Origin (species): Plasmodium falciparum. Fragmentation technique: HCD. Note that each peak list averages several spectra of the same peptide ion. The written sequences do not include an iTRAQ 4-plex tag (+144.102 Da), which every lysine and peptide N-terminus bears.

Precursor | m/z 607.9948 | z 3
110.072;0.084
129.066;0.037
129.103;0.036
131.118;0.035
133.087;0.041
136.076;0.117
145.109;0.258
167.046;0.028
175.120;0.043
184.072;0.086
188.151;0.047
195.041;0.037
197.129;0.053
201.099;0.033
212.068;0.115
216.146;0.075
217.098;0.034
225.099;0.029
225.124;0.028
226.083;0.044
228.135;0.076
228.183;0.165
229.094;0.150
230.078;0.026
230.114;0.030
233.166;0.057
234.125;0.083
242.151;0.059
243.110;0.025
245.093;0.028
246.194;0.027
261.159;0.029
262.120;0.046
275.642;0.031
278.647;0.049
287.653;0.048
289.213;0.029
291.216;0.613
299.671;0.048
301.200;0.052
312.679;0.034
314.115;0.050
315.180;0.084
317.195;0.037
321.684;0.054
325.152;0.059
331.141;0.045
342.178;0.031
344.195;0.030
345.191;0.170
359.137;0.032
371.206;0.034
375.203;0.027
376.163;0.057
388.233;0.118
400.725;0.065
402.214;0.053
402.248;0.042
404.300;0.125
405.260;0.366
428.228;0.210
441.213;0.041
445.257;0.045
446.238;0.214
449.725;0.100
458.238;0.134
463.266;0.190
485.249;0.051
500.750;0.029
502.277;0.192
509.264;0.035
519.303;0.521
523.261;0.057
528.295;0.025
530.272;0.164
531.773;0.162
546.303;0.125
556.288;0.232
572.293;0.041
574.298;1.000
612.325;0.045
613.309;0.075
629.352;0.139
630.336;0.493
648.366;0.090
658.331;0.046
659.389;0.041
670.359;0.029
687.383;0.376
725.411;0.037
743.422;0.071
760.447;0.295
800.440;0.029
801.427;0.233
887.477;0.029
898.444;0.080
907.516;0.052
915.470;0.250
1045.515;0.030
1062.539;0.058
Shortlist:
1. AETQINNFLQNNK, probability 0.99
Molecular formula: C73[13C]6H128N22[15N]2O25
Explained intensity: 67%
Protein match: Structural maintenance of chromosomes protein 2 (MAL13P1.96, Q8IED2)
Protein's organism: Plasmodium falciparum
Explained peaks:
145.109 intact tag
188.151 a1
201.099 internal-NN-28
216.146 b1
228.135 internal-IN
229.094 internal-NN
230.114 internal-TQ
233.166 internal-FL-28
234.125 internal-NF-28
242.151 internal-QI
243.110 internal-QN
261.159 internal-FL
262.120 internal-NF
291.216 y1
317.195 a2
342.178 internal-INN
345.191 b2
375.203 internal-NFL
376.163 internal-NNF
388.233 y2-17
405.260 y2
428.228 b3-18
446.238 b3
502.277 y3-17
519.303 y3
546.303 a4
556.288 b4-18
574.298 b4
629.352 y4-18
630.336 y4-17
659.389 a5
670.359 b5-17
687.383 b5
743.422 y5-17
760.447 y5
801.427 b6
887.477 a7
898.444 b7-17
907.516 y6
915.470 b7
1045.515 b8-17
1062.539 b8